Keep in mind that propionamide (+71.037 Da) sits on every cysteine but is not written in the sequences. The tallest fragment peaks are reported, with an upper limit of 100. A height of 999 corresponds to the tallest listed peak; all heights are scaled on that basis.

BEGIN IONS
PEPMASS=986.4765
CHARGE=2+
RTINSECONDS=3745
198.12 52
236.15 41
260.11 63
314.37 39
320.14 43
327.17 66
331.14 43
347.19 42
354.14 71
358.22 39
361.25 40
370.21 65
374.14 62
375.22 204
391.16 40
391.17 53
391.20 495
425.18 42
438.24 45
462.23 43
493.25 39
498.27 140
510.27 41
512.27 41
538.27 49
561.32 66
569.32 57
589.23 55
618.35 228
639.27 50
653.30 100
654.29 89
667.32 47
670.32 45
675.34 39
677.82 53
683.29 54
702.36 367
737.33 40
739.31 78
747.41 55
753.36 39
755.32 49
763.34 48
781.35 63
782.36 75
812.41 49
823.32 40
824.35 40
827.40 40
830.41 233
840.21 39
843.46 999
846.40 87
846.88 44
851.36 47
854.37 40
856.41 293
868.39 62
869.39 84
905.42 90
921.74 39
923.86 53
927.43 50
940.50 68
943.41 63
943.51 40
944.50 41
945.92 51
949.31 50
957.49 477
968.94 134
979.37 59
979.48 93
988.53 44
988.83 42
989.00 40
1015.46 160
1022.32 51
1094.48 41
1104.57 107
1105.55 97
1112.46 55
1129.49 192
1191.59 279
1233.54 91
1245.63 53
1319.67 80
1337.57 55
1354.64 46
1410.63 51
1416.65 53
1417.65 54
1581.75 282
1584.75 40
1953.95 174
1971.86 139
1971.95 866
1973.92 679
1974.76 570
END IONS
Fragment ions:
375.22  y(3)
561.32  y(5)
618.35  y(6)
843.46  y(8)
957.49  y(9)
1104.57  y(10)
1191.59  y(11)
1319.67  y(12)
1581.75  y(14)
391.20  b(3)
538.27  b(4)
653.30  b(5)
781.35  b(6)
868.39  b(7)
1015.46  b(8)
1129.49  b(9)
1417.65  y(13)-NH3
846.40  y(15)-H2O^2
763.34  b(6)-H2O
851.36  b(7)-NH3
1112.46  b(9)-NH3
1337.57  b(11)-NH3
753.36  a(6)
1971.95  precursor
391.16  int QFD
Best hit: VYQFDQSFNPQGSVEVK, 99%
Molecular formula: C89H130N22O29 | Mass error: +0.5 ppm | Matched intensity: 45% | Organism: Homo sapiens

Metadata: Species sampled: Homo sapiens. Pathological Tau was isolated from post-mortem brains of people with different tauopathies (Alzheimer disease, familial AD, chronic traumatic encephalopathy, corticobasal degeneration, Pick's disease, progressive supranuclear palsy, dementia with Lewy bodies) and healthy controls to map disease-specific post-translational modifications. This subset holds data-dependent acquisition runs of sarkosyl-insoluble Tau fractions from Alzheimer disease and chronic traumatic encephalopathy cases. Recorded for this sample: material: cerebral cortex; clinical group: chronic traumatic encephalopathy; extract: sarkosyl-insoluble fraction. Peptides were produced with trypsin as the protease. The measurements were made on timsTOF Pro.